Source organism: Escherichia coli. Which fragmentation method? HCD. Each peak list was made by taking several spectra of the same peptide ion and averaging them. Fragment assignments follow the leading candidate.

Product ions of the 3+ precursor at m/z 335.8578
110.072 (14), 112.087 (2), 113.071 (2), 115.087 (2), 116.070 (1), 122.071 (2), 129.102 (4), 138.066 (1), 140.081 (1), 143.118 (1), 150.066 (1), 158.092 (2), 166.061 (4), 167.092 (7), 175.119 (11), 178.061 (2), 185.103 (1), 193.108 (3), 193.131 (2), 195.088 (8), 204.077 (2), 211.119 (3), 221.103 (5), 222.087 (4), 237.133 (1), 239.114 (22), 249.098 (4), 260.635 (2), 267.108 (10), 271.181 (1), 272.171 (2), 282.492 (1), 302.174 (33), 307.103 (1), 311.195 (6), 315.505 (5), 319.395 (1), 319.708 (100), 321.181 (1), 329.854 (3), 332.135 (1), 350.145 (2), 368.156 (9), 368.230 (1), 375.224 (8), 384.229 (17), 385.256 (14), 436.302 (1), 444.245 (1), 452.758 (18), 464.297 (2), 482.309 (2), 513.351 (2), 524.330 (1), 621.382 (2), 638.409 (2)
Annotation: 175.119 [y_1 +R]; 385.256 [y_3 +PL]; 193.131 [y_3^2]; 271.181 [y_4^2 +R]; 638.409 [y_5 +P]; 319.708 [y_5^2]; 384.229 [y_6^2 +E]; 452.758 [y_7^2 +H]; 302.174 [y_7^3]; 239.114 [b_2 +TH]; 368.156 [b_3 +E]; 158.092 [y_1-NH3]; 368.230 [y_3-NH3]; 524.330 [y_4-NH3]; 621.382 [y_5-NH3]; 311.195 [y_5-NH3^2]; 375.224 [y_6-H2O^2]; 444.245 [y_7-NH3^2]; 221.103 [b_2-H2O]; 350.145 [b_3-H2O]; 211.119 [a_2]; 329.854 [precursor-H2O^3]; 249.098 [int(HE-H2O)]; 267.108 [int(HE)]; 464.297 [int(PRPL)]; 110.072 [immonium H]; 112.087 [immonium R-NH3]
Best match: THEPRPLR
Est. probability: 99%
Alternatives: none close
Modified residues: none; Calculated monoisotopic mass: 1004.5516 Da; Matched intensity: 81%